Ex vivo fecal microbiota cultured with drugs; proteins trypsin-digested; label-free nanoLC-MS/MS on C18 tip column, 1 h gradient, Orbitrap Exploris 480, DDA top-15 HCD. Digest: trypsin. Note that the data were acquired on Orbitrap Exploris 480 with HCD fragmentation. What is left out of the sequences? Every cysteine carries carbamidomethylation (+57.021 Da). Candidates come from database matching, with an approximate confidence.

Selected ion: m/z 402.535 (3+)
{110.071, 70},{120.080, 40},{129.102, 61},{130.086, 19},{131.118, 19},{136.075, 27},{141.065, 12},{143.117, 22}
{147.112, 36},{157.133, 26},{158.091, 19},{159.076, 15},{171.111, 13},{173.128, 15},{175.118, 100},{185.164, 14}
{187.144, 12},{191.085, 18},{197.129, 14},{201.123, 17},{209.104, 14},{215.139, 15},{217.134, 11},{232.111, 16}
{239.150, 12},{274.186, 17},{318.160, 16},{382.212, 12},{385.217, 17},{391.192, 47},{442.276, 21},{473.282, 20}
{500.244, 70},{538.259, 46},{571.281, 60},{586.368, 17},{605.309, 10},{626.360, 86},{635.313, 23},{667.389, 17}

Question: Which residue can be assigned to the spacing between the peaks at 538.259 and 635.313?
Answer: The distance between the peaks is 97.054, which fits the residue mass of proline (P), 97.053.

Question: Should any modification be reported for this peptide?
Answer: The answer is no.

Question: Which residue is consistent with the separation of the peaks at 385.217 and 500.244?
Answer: The spacing comes out at 115.027. That corresponds to aspartate (D), residue mass 115.027.

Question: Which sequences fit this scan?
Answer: VREDAPFSER
Est. probability: 99%

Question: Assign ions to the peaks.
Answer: y1 175.12, b4 500.24, b5 571.28, y3 391.19, y4 538.26, b2-NH3^2 120.08, y5 635.31, y1-NH3 158.09, b3 385.22, y5^2 318.16, b2-NH3 239.15

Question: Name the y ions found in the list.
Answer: y1, y3, y4 and y5.

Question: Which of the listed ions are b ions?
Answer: b3, b4 and b5.

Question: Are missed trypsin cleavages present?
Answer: Missed sites: 1, after R2.

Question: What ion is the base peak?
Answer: The ion observed at m/z 175.118 is y1. It represents the last residue (R), charge 1+.